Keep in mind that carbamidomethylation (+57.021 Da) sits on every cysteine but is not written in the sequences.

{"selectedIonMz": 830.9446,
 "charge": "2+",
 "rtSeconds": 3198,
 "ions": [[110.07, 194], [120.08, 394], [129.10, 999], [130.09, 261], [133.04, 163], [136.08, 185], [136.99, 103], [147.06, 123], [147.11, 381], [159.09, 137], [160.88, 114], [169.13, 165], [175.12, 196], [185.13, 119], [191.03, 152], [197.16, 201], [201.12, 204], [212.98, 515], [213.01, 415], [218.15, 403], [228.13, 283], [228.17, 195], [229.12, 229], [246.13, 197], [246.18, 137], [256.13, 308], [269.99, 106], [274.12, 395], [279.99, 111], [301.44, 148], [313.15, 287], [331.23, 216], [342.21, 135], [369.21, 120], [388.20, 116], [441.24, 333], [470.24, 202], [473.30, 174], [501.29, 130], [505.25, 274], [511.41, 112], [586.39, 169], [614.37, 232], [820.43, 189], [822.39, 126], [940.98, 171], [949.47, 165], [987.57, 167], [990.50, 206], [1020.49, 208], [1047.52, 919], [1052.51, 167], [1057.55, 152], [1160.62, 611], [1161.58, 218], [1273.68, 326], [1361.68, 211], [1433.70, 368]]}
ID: KVCIIGSGNWGSAIAK
Est. probability: 99%
Molecular formula: C73H121N21O21S
Monoisotopic mass: 1659.8767 Da
Error: -1.2 ppm
Intensity explained: 41%
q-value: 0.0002
Protein match: Glycerol-3-phosphate dehydrogenase [NAD(+)] (gpd1c, Q7T3H5)
Position in protein: 5-20
Precursor neutral mass: 1659.875 Da
Order taken from the database: K1-V2, S7-A13
Annotation:
y1-H2O: 129.10
y1-NH3: 130.09
imm. C(cam): 133.04
y1: 147.11
imm. W: 159.09
y2-NH3: 201.12
y2: 218.15
b2: 228.17
y3: 331.23
b3: 388.20
b4: 501.29
b5: 614.37
y10: 990.50
y11: 1047.52
y12: 1160.62
y13: 1273.68
y14: 1433.70

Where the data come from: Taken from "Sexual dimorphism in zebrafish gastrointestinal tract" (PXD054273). Species: Danio rerio. Experimental condition: material: gastrointestinal tract. Peptides were produced with trypsin as the protease. Mass spectrometer Q Exactive HF, fragmentation HCD.